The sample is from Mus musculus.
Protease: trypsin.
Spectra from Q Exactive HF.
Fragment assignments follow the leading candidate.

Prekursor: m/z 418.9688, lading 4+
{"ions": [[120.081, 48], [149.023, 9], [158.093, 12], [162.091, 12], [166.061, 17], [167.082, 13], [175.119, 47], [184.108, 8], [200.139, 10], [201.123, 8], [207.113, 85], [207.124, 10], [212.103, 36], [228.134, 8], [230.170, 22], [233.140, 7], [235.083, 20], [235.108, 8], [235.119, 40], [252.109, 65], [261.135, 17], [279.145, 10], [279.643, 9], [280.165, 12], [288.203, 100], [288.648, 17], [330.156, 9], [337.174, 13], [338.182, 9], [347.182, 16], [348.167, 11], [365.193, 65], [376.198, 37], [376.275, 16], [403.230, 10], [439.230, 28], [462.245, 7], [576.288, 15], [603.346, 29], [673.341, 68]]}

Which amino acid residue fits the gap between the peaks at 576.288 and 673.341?
That is a gap of 97.053, so it matches proline (P) (residue mass 97.053).

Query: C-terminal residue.
R, arginine.

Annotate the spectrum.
[(673.34, "y5"), (365.19, "b3"), (252.11, "b2"), (175.12, "y1"), (235.12, "PH internal"), (212.10, "PN internal"), (439.23, "y3"), (235.08, "b2-NH3"), (288.65, "y4++"), (347.18, "b3-H2O"), (576.29, "y4"), (337.17, "y5++"), (158.09, "y1-NH3"), (348.17, "b3-NH3"), (207.12, "PH-CO internal"), (200.14, "NL-CO internal"), (338.18, "y2"), (279.64, "y4-H2O++"), (228.13, "NL internal"), (184.11, "PN-CO internal"), (462.25, "b4")]

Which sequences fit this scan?
NHLPVPNLDPHTYR
Probability correct: 0.99

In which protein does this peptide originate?
Sulfite oxidase, mitochondrial (Suox, Q8R086), residues 219 to 232.